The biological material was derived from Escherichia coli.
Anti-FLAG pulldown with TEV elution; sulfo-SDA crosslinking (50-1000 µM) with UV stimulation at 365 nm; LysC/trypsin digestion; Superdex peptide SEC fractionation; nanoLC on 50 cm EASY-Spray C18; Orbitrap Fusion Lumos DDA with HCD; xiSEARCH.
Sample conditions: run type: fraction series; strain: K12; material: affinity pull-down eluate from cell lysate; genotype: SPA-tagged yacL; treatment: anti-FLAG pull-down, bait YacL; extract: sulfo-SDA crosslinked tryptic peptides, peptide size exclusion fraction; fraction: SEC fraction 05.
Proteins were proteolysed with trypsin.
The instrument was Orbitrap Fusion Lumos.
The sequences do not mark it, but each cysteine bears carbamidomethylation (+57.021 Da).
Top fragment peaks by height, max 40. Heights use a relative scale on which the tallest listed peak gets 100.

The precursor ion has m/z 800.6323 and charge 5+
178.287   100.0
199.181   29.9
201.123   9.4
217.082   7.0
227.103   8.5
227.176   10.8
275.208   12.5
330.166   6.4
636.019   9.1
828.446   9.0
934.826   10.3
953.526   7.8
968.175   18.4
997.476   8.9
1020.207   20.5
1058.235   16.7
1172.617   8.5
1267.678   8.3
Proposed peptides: {"LISELNSALGVTCVVVSHDVPEVLSIADHAWILADKK": 0.60}
Neutral mass: 3998.125 Da
Labelled peaks:
| m/z | ion |
|---|---|
| 199.18 | a(2)+ |
| 201.12 | IS internal |
| 217.08 | SE internal |
| 227.10 | PE internal |
| 227.18 | b(2)+ |
| 275.21 | y(2)+ |
| 330.17 | ISE internal |
| 636.02 | y(17)+++ |
| 828.45 | b(8)+ |
| 953.53 | y(17)++ |
| 968.18 | y(26)+++ |
| 1020.21 | y(28)+++ |
| 1172.62 | y(21)++ |
| 1267.68 | y(11)+ |